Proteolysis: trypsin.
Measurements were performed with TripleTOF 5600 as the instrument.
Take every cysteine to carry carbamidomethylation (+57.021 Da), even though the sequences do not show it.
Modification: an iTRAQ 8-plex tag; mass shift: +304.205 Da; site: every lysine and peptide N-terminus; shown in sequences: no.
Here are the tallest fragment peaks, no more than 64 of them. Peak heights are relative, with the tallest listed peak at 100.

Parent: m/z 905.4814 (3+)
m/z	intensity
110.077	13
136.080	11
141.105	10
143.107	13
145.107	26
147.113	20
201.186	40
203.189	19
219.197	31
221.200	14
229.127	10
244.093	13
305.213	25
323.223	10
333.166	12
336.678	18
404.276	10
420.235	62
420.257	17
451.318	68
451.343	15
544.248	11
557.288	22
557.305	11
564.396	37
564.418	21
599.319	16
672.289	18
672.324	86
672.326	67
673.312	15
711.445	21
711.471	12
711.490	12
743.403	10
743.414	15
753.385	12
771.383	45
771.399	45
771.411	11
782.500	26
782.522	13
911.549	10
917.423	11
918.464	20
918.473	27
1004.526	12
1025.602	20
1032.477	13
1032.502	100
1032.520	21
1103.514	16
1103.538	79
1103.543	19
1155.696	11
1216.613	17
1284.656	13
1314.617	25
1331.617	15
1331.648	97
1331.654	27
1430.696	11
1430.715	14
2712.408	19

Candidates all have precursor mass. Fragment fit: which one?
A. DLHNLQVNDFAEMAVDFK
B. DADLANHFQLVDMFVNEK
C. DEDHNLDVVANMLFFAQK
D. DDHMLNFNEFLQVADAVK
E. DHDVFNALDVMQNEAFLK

It is E, DHDVFNALDVMQNEAFLK. Matching the b and y ions to the spectrum gives 2 for A, 2 for B, 2 for C, 3 for D and 16 for E.

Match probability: 0.99
Peak annotations: 305.213 = intact tag | 420.235 = b1 | 451.318 = y1 | 557.305 = b2 | 564.396 = y2 | 672.326 = b3 | 711.471 = y3 | 743.403 = a4 | 753.385 = b4-H2O | 771.399 = b4 | 782.500 = y4 | 911.549 = y5 | 918.464 = b5 | 1025.602 = y6 | 1032.502 = b6 | 1103.543 = b7 | 1216.613 = b8 | 1314.617 = b9-NH3 | 1331.654 = b9 | 1430.715 = b10